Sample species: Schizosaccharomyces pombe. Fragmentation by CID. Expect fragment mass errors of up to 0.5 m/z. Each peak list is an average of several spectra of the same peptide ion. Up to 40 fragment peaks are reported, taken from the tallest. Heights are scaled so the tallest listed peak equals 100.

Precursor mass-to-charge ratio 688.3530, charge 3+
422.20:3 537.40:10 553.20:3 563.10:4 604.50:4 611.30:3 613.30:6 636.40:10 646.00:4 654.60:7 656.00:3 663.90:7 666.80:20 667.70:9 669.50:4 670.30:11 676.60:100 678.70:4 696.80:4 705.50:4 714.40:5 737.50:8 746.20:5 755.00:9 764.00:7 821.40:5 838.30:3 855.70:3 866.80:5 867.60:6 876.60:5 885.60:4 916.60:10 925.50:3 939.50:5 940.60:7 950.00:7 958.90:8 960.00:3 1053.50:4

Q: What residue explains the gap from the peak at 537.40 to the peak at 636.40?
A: The gap comes to 99.00. The residue that fits is valine (V), residue mass 99.07.

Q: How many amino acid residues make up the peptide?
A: Number of residues: 18.

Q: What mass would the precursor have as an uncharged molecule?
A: 2062.037 Da, where the mass equals 3 times (m/z − 1.00728).

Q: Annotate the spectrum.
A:
m/z 537.40: y4
m/z 636.40: y5
m/z 663.90: b12^2
m/z 676.60: y12^2
m/z 737.50: y6
m/z 755.00: b14-H2O^2
m/z 764.00: b14^2
m/z 885.60: b16^2
m/z 916.60: y16-H2O^2
m/z 925.50: y16^2
m/z 939.50: y8
m/z 940.60: b8
m/z 958.90: b17^2

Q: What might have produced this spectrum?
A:
1. NVVFHDIDLATTTVDQFK [high]